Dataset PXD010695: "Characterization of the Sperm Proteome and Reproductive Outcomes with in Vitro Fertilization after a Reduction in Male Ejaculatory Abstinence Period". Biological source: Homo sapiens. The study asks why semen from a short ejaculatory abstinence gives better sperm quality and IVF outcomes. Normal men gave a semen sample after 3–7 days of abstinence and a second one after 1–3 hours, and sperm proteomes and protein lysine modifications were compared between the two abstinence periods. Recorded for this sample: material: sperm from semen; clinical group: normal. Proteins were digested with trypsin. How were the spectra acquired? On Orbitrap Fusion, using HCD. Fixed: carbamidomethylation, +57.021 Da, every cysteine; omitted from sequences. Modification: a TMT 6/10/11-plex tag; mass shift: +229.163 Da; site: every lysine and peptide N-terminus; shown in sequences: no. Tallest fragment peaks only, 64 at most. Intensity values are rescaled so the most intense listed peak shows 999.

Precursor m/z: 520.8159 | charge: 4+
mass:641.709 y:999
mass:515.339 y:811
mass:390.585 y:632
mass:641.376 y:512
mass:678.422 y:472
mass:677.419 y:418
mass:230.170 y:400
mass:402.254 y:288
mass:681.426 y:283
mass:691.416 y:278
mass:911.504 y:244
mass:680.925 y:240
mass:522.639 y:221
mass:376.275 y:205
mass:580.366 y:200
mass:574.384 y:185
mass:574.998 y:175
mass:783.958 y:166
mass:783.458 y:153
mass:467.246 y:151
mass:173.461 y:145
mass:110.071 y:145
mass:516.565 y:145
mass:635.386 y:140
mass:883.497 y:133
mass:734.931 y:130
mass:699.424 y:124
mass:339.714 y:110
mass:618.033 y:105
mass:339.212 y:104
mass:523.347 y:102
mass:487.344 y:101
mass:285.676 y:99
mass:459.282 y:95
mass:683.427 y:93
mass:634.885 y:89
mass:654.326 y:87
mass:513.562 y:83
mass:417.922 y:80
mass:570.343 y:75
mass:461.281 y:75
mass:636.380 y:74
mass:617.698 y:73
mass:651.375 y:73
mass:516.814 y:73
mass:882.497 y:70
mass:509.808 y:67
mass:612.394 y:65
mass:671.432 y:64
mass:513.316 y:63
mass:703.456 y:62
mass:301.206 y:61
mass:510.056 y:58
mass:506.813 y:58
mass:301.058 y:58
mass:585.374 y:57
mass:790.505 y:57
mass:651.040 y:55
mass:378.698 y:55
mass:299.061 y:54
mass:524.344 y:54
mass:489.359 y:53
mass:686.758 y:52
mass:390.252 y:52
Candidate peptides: not identified
Measured neutral mass: 2079.234 Da